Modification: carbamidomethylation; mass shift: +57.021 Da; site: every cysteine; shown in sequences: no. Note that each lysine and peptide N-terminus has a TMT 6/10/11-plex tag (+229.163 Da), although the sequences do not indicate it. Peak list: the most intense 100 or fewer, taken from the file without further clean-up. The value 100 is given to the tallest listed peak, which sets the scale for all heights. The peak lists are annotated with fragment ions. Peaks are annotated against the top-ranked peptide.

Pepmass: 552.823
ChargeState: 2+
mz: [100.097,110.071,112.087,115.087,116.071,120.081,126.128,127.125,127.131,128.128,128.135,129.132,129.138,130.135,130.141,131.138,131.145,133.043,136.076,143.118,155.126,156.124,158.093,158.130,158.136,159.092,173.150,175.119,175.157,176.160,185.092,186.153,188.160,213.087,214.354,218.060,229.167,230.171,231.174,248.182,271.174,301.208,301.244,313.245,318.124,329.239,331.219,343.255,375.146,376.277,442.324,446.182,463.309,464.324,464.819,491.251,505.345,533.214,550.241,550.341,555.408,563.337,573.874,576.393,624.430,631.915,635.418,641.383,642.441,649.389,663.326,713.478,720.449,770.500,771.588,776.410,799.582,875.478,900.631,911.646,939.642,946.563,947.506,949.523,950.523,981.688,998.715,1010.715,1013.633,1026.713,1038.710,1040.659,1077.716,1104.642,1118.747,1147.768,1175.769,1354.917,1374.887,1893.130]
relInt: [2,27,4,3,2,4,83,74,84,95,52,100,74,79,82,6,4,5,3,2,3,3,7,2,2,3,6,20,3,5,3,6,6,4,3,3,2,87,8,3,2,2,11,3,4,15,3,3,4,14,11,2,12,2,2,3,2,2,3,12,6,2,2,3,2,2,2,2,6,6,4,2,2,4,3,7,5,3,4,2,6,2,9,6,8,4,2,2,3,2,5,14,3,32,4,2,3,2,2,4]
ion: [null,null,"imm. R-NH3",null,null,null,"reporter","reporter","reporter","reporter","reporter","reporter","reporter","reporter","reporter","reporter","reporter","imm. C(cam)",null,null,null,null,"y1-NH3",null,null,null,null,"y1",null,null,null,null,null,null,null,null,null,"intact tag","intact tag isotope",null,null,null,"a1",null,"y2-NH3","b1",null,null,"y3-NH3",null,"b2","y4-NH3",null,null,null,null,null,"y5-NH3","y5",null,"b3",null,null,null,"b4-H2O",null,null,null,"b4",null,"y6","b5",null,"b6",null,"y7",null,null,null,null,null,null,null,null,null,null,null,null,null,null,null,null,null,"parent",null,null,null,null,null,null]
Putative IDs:
* VLLSAGCR: 0.99
Chemical formula: C44[13C]4H86N13[15N]O13S; Monoisotopic mass: 1103.6324 Da; Matched intensity: 78%; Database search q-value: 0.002; Protein: E3 ubiquitin-protein ligase MIB2 (MIB2, Q96AX9); Residues: 516-523

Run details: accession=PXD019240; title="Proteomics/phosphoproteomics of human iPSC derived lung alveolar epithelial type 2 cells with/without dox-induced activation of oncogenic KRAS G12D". Sample organism: Homo sapiens. Recorded for this sample: strain: iPSC line with NKX2-1 GFP and SFTPC tdTomato reporters; material: iPSC-derived alveolar epithelial type 2 cells; genotype: doxycycline-inducible KRAS G12D in AAVS1; extract: whole proteome; tmt mix: doxycycline vs vehicle. Proteins were cut into peptides with trypsin. The instrument was Q Exactive HF-X. These are deconvoluted peaks, so an ion of higher charge, the precursor included, can appear at its 1+ m/z.